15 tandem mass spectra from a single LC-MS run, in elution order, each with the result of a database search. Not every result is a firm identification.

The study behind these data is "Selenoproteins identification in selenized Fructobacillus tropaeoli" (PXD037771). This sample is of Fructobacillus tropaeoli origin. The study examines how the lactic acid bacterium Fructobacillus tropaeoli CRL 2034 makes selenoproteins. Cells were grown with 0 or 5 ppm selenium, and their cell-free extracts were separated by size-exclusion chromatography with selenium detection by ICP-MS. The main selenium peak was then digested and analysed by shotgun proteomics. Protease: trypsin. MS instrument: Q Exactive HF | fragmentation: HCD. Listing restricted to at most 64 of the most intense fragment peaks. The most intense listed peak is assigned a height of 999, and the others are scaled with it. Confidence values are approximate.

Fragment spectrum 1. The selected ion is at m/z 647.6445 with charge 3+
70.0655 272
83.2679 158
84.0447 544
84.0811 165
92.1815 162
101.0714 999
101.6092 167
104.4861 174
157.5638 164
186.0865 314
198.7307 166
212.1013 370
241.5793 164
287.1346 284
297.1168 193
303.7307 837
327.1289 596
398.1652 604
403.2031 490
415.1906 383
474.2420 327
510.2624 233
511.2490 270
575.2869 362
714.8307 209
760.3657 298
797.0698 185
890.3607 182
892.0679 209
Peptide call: QTGQLPNDAQQGQTAGNGR, probability 0.90
Chemical formula: C76H125N29O31
Organism: Fructobacillus tropaeoli
Precursor neutral mass: 1939.912 Da
Peak identities:
* 70.0655 = imm P
* 84.0447 = imm Q-NH3
* 101.0714 = a1
* 186.0865 = internal-GQ
* 212.1013 = b2-H2O
* 287.1346 = b3
* 327.1289 = internal-PND
* 398.1652 = b4-NH3
* 403.2031 = y4
* 415.1906 = b4
* 474.2420 = y5
* 510.2624 = b5-H2O
* 511.2490 = b5-NH3
* 575.2869 = y6
* 760.3657 = y8

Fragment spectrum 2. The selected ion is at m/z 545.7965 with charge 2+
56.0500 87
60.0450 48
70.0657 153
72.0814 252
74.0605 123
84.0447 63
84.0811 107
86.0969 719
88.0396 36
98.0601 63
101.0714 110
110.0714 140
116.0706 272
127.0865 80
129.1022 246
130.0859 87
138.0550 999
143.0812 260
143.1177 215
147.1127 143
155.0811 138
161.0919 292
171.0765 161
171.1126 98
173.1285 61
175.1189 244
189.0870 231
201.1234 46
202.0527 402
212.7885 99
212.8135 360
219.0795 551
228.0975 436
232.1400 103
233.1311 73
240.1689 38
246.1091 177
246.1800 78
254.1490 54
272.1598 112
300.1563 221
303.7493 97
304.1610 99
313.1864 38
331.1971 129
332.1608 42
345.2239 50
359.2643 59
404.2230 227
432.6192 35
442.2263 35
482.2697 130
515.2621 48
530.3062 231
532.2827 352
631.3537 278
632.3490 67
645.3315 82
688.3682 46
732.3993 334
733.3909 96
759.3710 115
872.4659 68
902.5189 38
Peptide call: STGLTVQSAAR, probability 0.99
Chemical formula: C44H79N15O17
Precursor neutral mass: 1089.578 Da
Peptide ends: one end was not made by the enzyme
Peak identities:
* 60.0450 = a1
* 72.0814 = imm V
* 74.0605 = imm T
* 84.0447 = imm Q-NH3
* 86.0969 = imm L/I
* 101.0714 = imm Q
* 161.0919 = a2
* 171.0765 = b2-H2O
* 175.1189 = y1
* 189.0870 = b2
* 228.0975 = b3-H2O
* 246.1091 = b3
* 254.1490 = internal-TGL-H2O
* 272.1598 = internal-TGL
* 404.2230 = y4
* 442.2263 = b5-H2O
* 515.2621 = y5-NH3
* 532.2827 = y5
* 631.3537 = y6
* 732.3993 = y7

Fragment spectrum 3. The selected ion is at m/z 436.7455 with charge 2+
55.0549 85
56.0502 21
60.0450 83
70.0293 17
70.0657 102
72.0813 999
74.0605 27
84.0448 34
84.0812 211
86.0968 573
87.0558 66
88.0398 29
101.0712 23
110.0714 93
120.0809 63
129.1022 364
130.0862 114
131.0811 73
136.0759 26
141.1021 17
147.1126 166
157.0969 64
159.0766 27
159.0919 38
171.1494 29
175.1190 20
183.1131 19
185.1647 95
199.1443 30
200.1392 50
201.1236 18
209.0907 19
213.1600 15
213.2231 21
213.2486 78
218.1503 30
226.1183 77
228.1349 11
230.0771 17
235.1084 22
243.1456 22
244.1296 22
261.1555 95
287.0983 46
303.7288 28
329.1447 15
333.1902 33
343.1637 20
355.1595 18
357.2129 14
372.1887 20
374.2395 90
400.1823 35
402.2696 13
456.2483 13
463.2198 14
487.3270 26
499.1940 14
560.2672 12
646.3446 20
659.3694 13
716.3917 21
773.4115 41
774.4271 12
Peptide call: VGNDILNK, probability 0.99
Chemical formula: C37H65N11O13
Organism: Fructobacillus tropaeoli
Precursor neutral mass: 871.476 Da
Peptide ends: one end was not made by the enzyme
Peak identities:
* 72.0813 = imm V
* 84.0812 = imm K-NH3
* 86.0968 = imm L/I
* 87.0558 = imm N
* 88.0398 = imm D
* 129.1022 = a2
* 130.0862 = y1-NH3
* 147.1126 = y1
* 157.0969 = b2
* 200.1392 = internal-LN-CO
* 228.1349 = internal-LN
* 230.0771 = internal-ND
* 243.1456 = a3
* 244.1296 = y2-NH3
* 261.1555 = y2
* 287.0983 = internal-GND
* 343.1637 = internal-NDI
* 357.2129 = y3-NH3
* 374.2395 = y3
* 400.1823 = internal-GNDI
* 456.2483 = internal-NDIL
* 487.3270 = y4
* 716.3917 = y6
* 773.4115 = y7

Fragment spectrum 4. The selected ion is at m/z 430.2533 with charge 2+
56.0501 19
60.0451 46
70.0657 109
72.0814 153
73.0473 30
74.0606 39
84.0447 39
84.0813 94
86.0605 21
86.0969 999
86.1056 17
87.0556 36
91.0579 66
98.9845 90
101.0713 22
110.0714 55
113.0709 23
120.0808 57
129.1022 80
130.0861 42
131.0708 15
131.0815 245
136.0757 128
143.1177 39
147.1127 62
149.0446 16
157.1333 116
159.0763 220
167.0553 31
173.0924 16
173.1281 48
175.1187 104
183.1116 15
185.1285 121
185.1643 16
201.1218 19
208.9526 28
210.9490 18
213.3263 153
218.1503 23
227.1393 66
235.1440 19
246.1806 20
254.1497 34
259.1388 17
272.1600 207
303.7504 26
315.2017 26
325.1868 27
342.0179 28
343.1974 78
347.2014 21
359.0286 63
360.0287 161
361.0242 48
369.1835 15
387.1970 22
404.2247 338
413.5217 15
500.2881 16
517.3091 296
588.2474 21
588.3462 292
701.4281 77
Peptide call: SALAIGATR, probability 0.99
Chemical formula: C36H66N12O12
Organism: Fructobacillus tropaeoli
Precursor neutral mass: 858.492 Da
Peptide ends: one end was not made by the enzyme
Peak identities:
* 60.0451 = a1
* 74.0606 = imm T
* 86.0969 = imm L/I
* 131.0815 = a2
* 157.1333 = internal-AL-CO
* 159.0763 = b2
* 173.0924 = internal-AT
* 175.1187 = y1
* 185.1285 = internal-AL
* 254.1497 = b3-H2O
* 259.1388 = y2-NH3
* 272.1600 = b3
* 315.2017 = a4
* 325.1868 = b4-H2O
* 343.1974 = b4
* 347.2014 = y3
* 387.1970 = y4-NH3
* 404.2247 = y4
* 517.3091 = y5
* 588.3462 = y6
* 701.4281 = y7

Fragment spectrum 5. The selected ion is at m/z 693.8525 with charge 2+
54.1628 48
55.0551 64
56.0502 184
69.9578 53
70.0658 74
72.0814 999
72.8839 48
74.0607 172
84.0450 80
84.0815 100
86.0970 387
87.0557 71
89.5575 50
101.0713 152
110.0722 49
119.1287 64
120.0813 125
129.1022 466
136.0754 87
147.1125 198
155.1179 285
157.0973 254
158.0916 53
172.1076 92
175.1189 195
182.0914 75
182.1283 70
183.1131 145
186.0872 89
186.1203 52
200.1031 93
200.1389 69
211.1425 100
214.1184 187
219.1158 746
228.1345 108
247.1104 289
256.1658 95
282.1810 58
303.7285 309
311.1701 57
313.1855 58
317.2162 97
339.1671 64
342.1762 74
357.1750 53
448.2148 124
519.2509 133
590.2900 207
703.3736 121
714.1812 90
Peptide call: GVVNANEIAAASN(deam)R, probability 0.95
Chemical formula: C56H95N19O22
Organism: Fructobacillus tropaeoli
Precursor neutral mass: 1385.690 Da
Peak identities:
* 72.0814 = imm V
* 84.0450 = imm E-H2O
* 86.0970 = imm L/I
* 87.0557 = imm N
* 129.1022 = a2
* 157.0973 = b2
* 158.0916 = y1-NH3
* 175.1189 = y1
* 214.1184 = internal-AAA
* 256.1658 = b3
* 313.1855 = internal-VVN
* 339.1671 = internal-NEI-H2O
* 357.1750 = internal-NEI
* 448.2148 = y4
* 519.2509 = y5
* 590.2900 = y6
* 703.3736 = y7

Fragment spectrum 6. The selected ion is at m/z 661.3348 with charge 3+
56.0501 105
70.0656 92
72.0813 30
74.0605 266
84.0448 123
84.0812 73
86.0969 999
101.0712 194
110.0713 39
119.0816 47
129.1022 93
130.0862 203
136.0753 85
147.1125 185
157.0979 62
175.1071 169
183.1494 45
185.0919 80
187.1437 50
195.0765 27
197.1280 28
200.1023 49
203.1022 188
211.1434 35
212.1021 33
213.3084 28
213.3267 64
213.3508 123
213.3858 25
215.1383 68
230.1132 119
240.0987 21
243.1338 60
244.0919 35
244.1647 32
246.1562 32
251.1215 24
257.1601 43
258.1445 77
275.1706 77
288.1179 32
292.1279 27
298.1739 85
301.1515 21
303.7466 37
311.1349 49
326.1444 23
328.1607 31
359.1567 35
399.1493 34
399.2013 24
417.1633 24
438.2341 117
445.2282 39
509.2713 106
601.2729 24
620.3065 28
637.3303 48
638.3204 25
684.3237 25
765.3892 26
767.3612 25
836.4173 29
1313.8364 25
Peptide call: TTIETDAALTQAQQAYQK picked at isotope +1, probability 0.99
Chemical formula: C84H137N23O32
Organism: Fructobacillus tropaeoli
Precursor neutral mass: 1980.983 Da (M+1 peak)
Peak identities:
* 74.0605 = y1++
* 84.0448 = imm E-H2O
* 84.0812 = imm K-NH3
* 86.0969 = imm L/I
* 101.0712 = imm Q
* 129.1022 = y1-H2O
* 130.0862 = y1-NH3
* 136.0753 = imm Y
* 147.1125 = y1
* 175.1071 = a2
* 185.0919 = b2-H2O
* 187.1437 = internal-TI-CO
* 197.1280 = internal-TI-H2O
* 200.1023 = internal-QA
* 203.1022 = b2
* 212.1021 = internal-TQ-H2O
* 215.1383 = internal-TI
* 230.1132 = internal-TQ
* 243.1338 = internal-IE
* 257.1601 = y2-H2O
* 258.1445 = y2-NH3
* 275.1706 = y2
* 288.1179 = internal-TDA
* 292.1279 = internal-YQ
* 298.1739 = b3-H2O
* 301.1515 = internal-TQA
* 328.1607 = internal-QAQ
* 359.1567 = internal-TDAA
* 399.2013 = internal-AQQA
* 417.1633 = internal-ETDA
* 438.2341 = y3
* 445.2282 = b4
* 509.2713 = y4
* 620.3065 = y5-NH3
* 637.3303 = y5
* 765.3892 = y6
* 836.4173 = y7

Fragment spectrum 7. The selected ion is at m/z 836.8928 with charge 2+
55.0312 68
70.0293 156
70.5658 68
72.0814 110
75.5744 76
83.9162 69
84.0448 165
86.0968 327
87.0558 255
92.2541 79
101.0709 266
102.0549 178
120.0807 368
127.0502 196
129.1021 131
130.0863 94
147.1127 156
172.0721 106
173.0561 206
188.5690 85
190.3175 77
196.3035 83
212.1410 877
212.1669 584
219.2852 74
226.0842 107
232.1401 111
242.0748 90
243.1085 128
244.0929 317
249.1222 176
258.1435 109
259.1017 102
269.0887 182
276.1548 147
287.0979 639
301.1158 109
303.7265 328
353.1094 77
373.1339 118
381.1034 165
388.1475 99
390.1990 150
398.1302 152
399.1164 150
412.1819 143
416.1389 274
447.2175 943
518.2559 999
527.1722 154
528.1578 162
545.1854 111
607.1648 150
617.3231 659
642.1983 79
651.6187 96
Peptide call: N(deam)GNEENLANVVAGNEK, probability 0.75; NGN(deam)EENLANVVAGNEK, probability 0.20
The peaks do not settle the modification site.
Organism: Fructobacillus tropaeoli
Precursor neutral mass: 1671.771 Da
Peak identities (first sequence):
* 72.0814 = imm V
* 84.0448 = imm E-H2O
* 86.0968 = imm L/I
* 87.0558 = imm N
* 102.0549 = imm E
* 129.1021 = y1-H2O
* 130.0863 = y1-NH3
* 147.1127 = y1
* 172.0721 = internal-GN
* 173.0561 = b2
* 243.1085 = internal-AGN
* 244.0929 = internal-NE
* 258.1435 = y2-H2O
* 259.1017 = a3
* 269.0887 = b3-H2O
* 276.1548 = y2
* 287.0979 = b3
* 301.1158 = internal-GNE
* 373.1339 = internal-NEE
* 388.1475 = a4
* 390.1990 = y3
* 398.1302 = b4-H2O
* 399.1164 = b4-NH3
* 416.1389 = b4
* 447.2175 = y4
* 518.2559 = y5
* 527.1722 = b5-H2O
* 528.1578 = b5-NH3
* 545.1854 = b5
* 617.3231 = y6
* 642.1983 = b6-NH3

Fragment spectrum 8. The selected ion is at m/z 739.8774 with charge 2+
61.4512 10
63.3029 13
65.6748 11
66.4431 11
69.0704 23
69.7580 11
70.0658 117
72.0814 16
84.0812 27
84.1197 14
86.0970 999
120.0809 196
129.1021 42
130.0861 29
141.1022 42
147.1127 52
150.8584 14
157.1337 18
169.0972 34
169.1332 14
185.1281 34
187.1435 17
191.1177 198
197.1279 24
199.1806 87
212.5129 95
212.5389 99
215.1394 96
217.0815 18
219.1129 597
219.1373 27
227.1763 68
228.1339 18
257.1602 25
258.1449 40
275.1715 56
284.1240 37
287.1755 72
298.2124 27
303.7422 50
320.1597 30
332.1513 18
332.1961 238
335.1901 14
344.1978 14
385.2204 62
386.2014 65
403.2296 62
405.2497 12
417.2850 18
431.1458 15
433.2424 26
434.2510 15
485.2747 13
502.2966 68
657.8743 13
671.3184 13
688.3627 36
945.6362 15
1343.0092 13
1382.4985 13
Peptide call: FAILTDEGEVQQK picked at isotope +1, probability 0.90
Chemical formula: C65H104N16O23
Organism: Fructobacillus tropaeoli
Precursor neutral mass: 1477.740 Da (M+1 peak)
Peak identities:
* 72.0814 = imm V
* 84.0812 = imm K-NH3
* 86.0970 = imm L/I
* 120.0809 = imm F
* 129.1021 = y1-H2O
* 130.0861 = y1-NH3
* 147.1127 = y1
* 157.1337 = internal-AI-CO
* 185.1281 = internal-AI
* 187.1435 = internal-LT-CO
* 191.1177 = a2
* 197.1279 = internal-LT-H2O
* 199.1806 = internal-IL-CO
* 215.1394 = internal-LT
* 217.0815 = internal-TD
* 219.1129 = b2
* 227.1763 = internal-IL
* 228.1339 = internal-VQ
* 257.1602 = y2-H2O
* 258.1449 = y2-NH3
* 275.1715 = y2
* 298.2124 = internal-AIL
* 332.1961 = b3
* 385.2204 = y3-H2O
* 386.2014 = y3-NH3
* 403.2296 = y3
* 485.2747 = y4-NH3
* 502.2966 = y4
* 688.3627 = y6

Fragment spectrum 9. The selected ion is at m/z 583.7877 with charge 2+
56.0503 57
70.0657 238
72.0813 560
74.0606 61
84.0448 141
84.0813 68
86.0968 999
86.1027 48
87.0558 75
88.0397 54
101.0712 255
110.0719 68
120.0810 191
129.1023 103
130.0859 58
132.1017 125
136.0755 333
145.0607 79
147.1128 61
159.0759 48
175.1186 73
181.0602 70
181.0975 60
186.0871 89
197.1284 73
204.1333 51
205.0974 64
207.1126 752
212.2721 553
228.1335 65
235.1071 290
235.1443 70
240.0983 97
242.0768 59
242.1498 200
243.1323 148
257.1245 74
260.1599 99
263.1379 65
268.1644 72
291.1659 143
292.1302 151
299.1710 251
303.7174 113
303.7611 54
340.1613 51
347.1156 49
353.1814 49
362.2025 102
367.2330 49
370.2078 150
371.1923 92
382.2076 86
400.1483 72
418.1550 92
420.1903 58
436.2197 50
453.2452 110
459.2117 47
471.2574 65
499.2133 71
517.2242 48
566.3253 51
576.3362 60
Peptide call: GSDSAVVYQQL, probability 0.90
Chemical formula: C50H79N13O19
Organism: Fructobacillus tropaeoli
Precursor neutral mass: 1165.561 Da
Peptide ends: one end was not made by the enzyme
Peak identities:
* 72.0813 = imm V
* 84.0448 = imm Q-NH3
* 86.0968 = imm L/I
* 88.0397 = imm D
* 101.0712 = imm Q
* 132.1017 = y1
* 136.0755 = imm Y
* 145.0607 = b2
* 242.0768 = b3-H2O
* 242.1498 = y2-H2O
* 243.1323 = y2-NH3
* 260.1599 = y2
* 347.1156 = b4
* 370.2078 = y3-H2O
* 371.1923 = y3-NH3
* 400.1483 = b5-H2O
* 418.1550 = b5
* 420.1903 = internal-YQQ
* 499.2133 = b6-H2O
* 517.2242 = b6

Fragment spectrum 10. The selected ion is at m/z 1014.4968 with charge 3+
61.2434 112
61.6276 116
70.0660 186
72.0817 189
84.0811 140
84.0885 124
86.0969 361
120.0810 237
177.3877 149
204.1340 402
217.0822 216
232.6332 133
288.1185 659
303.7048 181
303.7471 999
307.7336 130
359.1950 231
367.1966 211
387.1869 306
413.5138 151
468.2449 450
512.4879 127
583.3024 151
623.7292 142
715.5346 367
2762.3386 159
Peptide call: TDAVLTGDNLPLGDQANLAFM(ox)NANVTYGK picked at isotope +2, probability 0.50; none of these, probability 0.50
Precursor neutral mass: 3040.469 Da (M+2 peak)
Peak identities:
* 70.0660 = imm P
* 72.0817 = imm V
* 84.0811 = imm K-NH3
* 86.0969 = imm L/I
* 120.0810 = imm F
* 204.1340 = y2
* 217.0822 = b2
* 288.1185 = b3
* 359.1950 = a4
* 367.1966 = y3
* 387.1869 = b4
* 468.2449 = y4
* 583.3024 = b6-H2O

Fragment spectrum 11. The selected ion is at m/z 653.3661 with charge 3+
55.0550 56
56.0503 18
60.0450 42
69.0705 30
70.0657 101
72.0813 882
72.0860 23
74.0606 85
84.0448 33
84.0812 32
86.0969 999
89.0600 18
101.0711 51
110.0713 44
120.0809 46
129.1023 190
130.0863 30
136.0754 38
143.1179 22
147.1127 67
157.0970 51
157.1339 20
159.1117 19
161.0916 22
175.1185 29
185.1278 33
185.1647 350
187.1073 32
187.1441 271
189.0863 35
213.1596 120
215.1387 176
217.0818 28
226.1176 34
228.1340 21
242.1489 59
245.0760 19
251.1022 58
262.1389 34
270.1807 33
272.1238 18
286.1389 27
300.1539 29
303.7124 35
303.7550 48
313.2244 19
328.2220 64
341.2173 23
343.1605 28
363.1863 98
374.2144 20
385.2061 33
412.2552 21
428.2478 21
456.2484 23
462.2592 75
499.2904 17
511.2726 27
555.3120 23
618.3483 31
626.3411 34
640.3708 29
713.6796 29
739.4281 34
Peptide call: VLN(deam)GLGIAIVSTSNGVVTDK, probability 0.80; none of these, probability 0.20
Precursor neutral mass: 1957.076 Da
Peak identities:
* 60.0450 = imm S
* 72.0813 = imm V
* 74.0606 = y1++
* 84.0812 = imm K-NH3
* 86.0969 = imm L/I
* 129.1023 = y1-H2O
* 130.0863 = y1-NH3
* 147.1127 = y1
* 157.0970 = internal-GV
* 157.1339 = internal-IA-CO
* 159.1117 = internal-VS-CO
* 161.0916 = internal-ST-CO
* 185.1278 = internal-IA
* 185.1647 = a2
* 187.1073 = internal-VS
* 189.0863 = internal-ST
* 213.1596 = b2
* 217.0818 = internal-TD
* 228.1340 = internal-GLG
* 242.1489 = internal-GIA
* 262.1389 = y2
* 286.1389 = internal-LN(deam)G
* 341.2173 = internal-GLGI
* 343.1605 = internal-N(deam)GLG
* 363.1863 = y3
* 385.2061 = b4
* 462.2592 = y4
* 555.3120 = b6
* 618.3483 = y6
* 739.4281 = b8

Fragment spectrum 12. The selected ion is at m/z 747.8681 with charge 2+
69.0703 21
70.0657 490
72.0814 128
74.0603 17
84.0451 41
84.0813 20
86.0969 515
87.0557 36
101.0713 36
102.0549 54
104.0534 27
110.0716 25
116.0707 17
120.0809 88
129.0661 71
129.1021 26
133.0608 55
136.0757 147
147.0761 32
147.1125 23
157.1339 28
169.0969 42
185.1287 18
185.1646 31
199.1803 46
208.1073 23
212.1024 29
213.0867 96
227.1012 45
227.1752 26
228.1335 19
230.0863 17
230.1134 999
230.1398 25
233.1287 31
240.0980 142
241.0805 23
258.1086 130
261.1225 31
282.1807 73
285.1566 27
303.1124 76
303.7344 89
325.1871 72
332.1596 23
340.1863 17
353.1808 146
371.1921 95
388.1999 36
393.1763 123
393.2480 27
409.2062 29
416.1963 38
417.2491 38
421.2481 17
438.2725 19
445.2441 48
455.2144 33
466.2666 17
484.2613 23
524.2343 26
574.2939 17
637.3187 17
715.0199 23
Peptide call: MGNLIEYPAIYPN, probability 0.35; none of these, probability 0.65
Precursor neutral mass: 1493.722 Da
Peak identities:
* 70.0657 = imm P
* 84.0451 = imm E-H2O
* 86.0969 = imm L/I
* 87.0557 = imm N
* 102.0549 = imm E
* 104.0534 = imm M
* 133.0608 = y1
* 136.0757 = imm Y
* 157.1339 = internal-AI-CO
* 169.0969 = internal-PA
* 185.1287 = internal-AI
* 199.1803 = internal-LI-CO
* 212.1024 = y2-H2O
* 213.0867 = y2-NH3
* 227.1752 = internal-LI
* 228.1335 = internal-NL
* 230.1134 = y2
* 233.1287 = internal-YP-CO
* 261.1225 = internal-YP
* 282.1807 = internal-PAI
* 285.1566 = internal-GNL
* 303.1124 = b3
* 332.1596 = internal-YPA
* 388.1999 = a4
* 393.1763 = y3
* 416.1963 = b4
* 445.2441 = internal-YPAI

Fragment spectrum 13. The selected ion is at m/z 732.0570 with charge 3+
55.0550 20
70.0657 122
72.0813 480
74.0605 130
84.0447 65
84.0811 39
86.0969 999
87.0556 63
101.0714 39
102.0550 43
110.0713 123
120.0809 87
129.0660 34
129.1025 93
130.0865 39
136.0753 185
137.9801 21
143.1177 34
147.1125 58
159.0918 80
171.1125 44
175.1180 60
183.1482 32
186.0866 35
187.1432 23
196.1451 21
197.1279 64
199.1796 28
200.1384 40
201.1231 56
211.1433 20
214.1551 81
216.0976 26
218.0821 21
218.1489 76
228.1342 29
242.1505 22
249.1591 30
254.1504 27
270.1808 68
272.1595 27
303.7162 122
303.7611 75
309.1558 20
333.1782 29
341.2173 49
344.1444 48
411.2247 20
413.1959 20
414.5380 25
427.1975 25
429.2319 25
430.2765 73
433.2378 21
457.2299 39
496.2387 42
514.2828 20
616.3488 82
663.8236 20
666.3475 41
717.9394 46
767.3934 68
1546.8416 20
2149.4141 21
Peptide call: IGVAFGSAGPGATNLLTGLYDAK picked at isotope +1, probability 0.90
Chemical formula: C99H157N25O31
Precursor neutral mass: 2193.149 Da (M+1 peak)
Peak identities:
* 70.0657 = imm P
* 72.0813 = imm V
* 74.0605 = y1++
* 84.0811 = imm K-NH3
* 86.0969 = imm L/I
* 87.0556 = imm N
* 101.0714 = internal-AG-CO
* 120.0809 = imm F
* 129.0660 = internal-AG
* 129.1025 = y1-H2O
* 130.0865 = y1-NH3
* 136.0753 = imm Y
* 143.1177 = a2
* 147.1125 = y1
* 171.1125 = b2
* 200.1384 = y2-H2O
* 201.1231 = y2-NH3
* 216.0976 = internal-TN
* 218.1489 = y2
* 228.1342 = internal-NL
* 254.1504 = internal-LTG-H2O
* 270.1808 = b3
* 272.1595 = internal-LTG
* 333.1782 = y3
* 341.2173 = b4
* 496.2387 = y4
* 666.3475 = y6
* 767.3934 = y7

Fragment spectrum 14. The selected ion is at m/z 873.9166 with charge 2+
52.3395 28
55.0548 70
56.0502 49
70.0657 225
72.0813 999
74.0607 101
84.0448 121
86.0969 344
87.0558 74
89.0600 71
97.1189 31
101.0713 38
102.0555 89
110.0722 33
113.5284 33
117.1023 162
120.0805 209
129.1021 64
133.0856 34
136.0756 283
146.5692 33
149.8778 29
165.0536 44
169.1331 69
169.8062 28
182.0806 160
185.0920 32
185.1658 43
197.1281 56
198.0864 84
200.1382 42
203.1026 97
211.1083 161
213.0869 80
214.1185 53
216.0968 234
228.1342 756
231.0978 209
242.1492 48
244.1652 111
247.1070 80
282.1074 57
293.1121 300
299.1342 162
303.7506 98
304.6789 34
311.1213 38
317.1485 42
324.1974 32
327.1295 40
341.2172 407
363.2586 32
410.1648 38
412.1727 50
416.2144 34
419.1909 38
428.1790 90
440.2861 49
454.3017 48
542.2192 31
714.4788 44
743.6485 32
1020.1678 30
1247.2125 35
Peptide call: VQLVGDDFFVTNTEY, probability 0.80; none of these, probability 0.20
Precursor neutral mass: 1745.819 Da
Peak identities:
* 72.0813 = imm V
* 74.0607 = imm T
* 84.0448 = imm E-H2O
* 86.0969 = imm L/I
* 87.0558 = imm N
* 101.0713 = imm Q
* 102.0555 = imm E
* 120.0805 = imm F
* 136.0756 = imm Y
* 182.0806 = y1
* 198.0864 = internal-TN-H2O
* 200.1382 = a2
* 203.1026 = internal-TE-CO
* 211.1083 = b2-NH3
* 213.0869 = internal-TE-H2O
* 216.0968 = internal-TN
* 228.1342 = b2
* 231.0978 = internal-TE
* 242.1492 = internal-QL
* 293.1121 = y2-H2O
* 311.1213 = y2
* 341.2172 = b3
* 412.1727 = y3
* 416.2144 = internal-VTNT
* 440.2861 = b4

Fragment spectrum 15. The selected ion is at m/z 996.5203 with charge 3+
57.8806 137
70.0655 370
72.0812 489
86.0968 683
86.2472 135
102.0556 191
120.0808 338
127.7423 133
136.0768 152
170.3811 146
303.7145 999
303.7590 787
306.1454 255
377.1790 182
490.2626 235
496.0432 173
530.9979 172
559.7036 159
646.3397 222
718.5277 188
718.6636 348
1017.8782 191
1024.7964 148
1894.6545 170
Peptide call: none found
Precursor neutral mass: 2986.539 Da